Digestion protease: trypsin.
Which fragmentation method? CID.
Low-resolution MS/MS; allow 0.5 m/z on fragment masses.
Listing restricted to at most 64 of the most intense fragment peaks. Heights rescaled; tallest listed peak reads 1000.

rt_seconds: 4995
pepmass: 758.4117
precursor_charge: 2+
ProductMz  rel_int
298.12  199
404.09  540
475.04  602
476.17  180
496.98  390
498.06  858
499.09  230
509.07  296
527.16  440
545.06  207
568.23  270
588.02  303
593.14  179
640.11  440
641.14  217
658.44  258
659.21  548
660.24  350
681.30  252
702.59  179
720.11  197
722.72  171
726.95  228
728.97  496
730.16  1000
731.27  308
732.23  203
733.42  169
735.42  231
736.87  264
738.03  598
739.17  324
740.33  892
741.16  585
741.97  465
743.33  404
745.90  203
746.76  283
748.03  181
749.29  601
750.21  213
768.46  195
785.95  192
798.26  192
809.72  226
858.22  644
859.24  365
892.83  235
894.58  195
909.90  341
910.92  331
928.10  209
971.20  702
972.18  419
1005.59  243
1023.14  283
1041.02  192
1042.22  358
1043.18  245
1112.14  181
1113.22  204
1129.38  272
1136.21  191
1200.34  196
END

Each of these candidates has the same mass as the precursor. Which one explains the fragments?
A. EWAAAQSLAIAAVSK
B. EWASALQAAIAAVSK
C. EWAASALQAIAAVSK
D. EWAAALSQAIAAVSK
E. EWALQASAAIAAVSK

B, which is EWASALQAAIAAVSK.

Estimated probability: 99%
Interpreted peaks: y4 404.09, y5 475.04, y5 iso1 476.17, b5 545.06, y6 588.02, b6-H2O 640.11, y7 659.21, y8 730.16, y8 iso1 731.27, precursor-H2O(2+) 749.29, y9 858.22, y9 iso1 859.24, b9 928.10, y10 971.20, y10 iso1 972.18, y11 1042.22, y11 iso1 1043.18, y12 1129.38, y13 1200.34